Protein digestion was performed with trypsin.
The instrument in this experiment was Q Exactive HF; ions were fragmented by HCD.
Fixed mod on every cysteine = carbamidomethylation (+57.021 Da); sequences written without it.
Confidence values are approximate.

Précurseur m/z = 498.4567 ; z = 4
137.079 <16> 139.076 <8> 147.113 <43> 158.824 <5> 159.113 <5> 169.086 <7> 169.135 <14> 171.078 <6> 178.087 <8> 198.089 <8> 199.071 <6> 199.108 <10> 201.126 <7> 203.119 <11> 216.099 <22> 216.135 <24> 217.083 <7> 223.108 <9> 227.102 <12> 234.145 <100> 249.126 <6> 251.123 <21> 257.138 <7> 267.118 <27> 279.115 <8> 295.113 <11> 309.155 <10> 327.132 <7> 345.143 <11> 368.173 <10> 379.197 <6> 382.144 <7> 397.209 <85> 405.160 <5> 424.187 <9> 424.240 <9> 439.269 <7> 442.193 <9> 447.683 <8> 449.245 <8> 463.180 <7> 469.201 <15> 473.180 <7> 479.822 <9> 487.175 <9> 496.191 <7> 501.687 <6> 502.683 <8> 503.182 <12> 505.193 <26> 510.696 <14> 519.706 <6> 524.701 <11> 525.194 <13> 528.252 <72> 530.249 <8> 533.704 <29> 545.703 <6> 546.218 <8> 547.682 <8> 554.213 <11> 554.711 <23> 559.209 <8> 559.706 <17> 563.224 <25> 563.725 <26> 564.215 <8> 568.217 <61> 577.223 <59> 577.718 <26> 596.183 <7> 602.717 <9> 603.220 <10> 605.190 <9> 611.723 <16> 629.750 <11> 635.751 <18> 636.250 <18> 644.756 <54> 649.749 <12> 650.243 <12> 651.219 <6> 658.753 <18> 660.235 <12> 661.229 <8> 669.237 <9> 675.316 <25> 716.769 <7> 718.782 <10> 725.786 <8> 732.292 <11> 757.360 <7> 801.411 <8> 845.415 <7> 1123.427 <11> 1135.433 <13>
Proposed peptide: NTEPVLDSDGSYFMYSK, carrying a calcium ion in place of two protons (+37.947 Da) at an undetermined site
Estimated confidence: 0.90
Next best: nothing close
Observed mass: 1989.798 Da
Marked peaks: {"y_1": 147.113, "b_2-18": 198.089, "b_2-17": 199.071, "y_3^2": 199.108, "b_2": 216.099, "y_2-18": 216.135, "y_2": 234.145, "b_3-18": 327.132, "b_3": 345.143, "y_3-18": 379.197, "int MYS": 382.144, "y_3": 397.209, "b_4-18": 424.187, "b_4": 442.193, "y_4": 528.252, "y_9-18^2": 559.209, "y_9^2": 568.217, "y_10-18^2": 602.717, "y_10-17^2": 603.220, "y_10^2": 611.723, "y_11-18^2": 660.235, "y_11^2": 669.237, "y_5": 675.316, "y_12-18^2": 716.769, "y_12^2": 725.786, "b_11-18": 1135.433}